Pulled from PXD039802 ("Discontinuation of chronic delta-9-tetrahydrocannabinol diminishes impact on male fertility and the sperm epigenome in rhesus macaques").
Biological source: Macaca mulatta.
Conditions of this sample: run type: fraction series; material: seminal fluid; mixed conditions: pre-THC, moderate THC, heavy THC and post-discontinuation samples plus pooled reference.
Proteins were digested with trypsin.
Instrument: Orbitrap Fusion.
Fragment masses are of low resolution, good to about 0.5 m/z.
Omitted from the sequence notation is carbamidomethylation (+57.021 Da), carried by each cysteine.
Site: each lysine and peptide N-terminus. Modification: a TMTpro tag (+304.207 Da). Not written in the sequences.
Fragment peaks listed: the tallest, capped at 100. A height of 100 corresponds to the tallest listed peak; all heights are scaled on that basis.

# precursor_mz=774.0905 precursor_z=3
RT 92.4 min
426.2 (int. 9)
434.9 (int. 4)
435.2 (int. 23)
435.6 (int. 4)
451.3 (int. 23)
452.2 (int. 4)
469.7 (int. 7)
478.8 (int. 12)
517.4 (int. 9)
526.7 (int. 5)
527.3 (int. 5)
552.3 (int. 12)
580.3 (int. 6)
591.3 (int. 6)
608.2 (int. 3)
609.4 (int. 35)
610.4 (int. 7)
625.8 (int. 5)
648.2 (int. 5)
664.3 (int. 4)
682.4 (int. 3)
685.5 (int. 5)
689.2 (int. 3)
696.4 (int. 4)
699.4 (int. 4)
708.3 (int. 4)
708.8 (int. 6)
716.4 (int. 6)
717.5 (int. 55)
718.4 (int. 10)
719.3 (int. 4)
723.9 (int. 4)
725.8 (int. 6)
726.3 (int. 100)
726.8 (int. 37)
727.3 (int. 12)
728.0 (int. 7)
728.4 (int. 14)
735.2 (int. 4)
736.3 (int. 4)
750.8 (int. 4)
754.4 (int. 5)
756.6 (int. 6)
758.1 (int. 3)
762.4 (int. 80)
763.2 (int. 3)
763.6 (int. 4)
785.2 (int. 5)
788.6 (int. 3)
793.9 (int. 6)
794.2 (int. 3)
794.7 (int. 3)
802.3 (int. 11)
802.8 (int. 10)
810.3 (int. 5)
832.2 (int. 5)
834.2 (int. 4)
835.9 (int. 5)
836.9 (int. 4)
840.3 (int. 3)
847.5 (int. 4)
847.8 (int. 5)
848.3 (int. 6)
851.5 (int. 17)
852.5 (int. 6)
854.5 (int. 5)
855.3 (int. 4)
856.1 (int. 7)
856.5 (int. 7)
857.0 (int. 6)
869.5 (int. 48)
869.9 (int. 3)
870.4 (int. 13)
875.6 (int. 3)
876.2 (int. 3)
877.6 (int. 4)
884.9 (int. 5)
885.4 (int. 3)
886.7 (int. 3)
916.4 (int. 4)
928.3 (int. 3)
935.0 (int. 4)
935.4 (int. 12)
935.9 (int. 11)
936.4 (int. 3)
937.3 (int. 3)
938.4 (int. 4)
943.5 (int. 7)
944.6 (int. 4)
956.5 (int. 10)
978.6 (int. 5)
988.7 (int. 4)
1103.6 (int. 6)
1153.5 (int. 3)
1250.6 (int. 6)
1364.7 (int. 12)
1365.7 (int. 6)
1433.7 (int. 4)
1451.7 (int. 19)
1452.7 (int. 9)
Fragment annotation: 451.3 y1, 552.3 y2, 609.4 y3, 869.5 y5, 435.2 y5^2, 956.5 y6, 478.8 y6^2, 802.3 y11^2, 517.4 b2, 717.5 b4, 1103.6 b7, 1250.6 b8, 1364.7 b9, 1451.7 b10, 726.3 b10^2, 935.4 b14^2, 591.3 y3-H2O, 851.5 y5-H2O, 1433.7 b10-H2O, 452.2 y1 13C, 610.4 y3 13C, 718.4 b4 13C, 1365.7 b9 13C, 1452.7 b10 13C
Top candidate: IVSLPECFNSPYGTK [very high, 99%]
Mods: only the fixed ones | Precursor error: +2.9 ppm | Intensity explained: 48% | Bond coverage: 9 of 14 | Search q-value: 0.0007 | Organism: Macaca mulatta | Neutral mass: 2319.250 Da